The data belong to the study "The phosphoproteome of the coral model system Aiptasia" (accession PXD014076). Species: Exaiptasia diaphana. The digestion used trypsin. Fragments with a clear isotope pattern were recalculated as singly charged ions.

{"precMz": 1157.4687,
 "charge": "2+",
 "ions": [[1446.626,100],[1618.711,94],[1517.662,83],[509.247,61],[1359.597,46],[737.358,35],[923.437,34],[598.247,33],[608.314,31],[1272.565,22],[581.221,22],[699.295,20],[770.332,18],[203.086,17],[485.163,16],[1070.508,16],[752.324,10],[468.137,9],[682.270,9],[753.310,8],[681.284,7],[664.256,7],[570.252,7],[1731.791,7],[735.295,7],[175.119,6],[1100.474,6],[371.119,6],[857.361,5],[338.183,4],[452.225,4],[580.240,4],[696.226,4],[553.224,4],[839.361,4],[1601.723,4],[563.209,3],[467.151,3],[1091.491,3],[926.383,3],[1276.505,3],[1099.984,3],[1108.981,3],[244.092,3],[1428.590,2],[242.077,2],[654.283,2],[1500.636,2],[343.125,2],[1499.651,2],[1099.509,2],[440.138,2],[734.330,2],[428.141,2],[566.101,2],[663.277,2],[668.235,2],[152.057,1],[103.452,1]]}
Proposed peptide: GS[+79.9663]DENLTASSDSFWEVGNYR
Match probability: 0.99
Molecular formula: C95H137N26O40P; Calculated monoisotopic mass: 2312.9223 Da; Bonds covered: 14 of 19; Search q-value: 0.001; From protein: Protein kinase C and casein kinase substrate in neurons protein 2-like (A0A913WVF7); Position in protein: 9-28; Species: Exaiptasia diaphana; Observed mass: 2312.923 Da
Annotation: 175.119 y1 | 242.077 b3-H3PO4 | 244.092 int(EN) | 338.183 y2 | 371.119 b4-H3PO4 | 452.225 y3 | 485.163 b5-H3PO4 | 509.247 y4 | 598.247 b6-H3PO4 | 608.314 y5 | 696.226 b6 | 699.295 b7-H3PO4 | 737.358 y6 | 770.332 b8-H3PO4 | 857.361 b9-H3PO4 | 923.437 y7 | 1070.508 y8 | 1272.565 y10 | 1359.597 y11 | 1446.626 y12 | 1499.651 y13-H2O | 1500.636 y13-NH3 | 1517.662 y13 | 1618.711 y14 | 1731.791 y15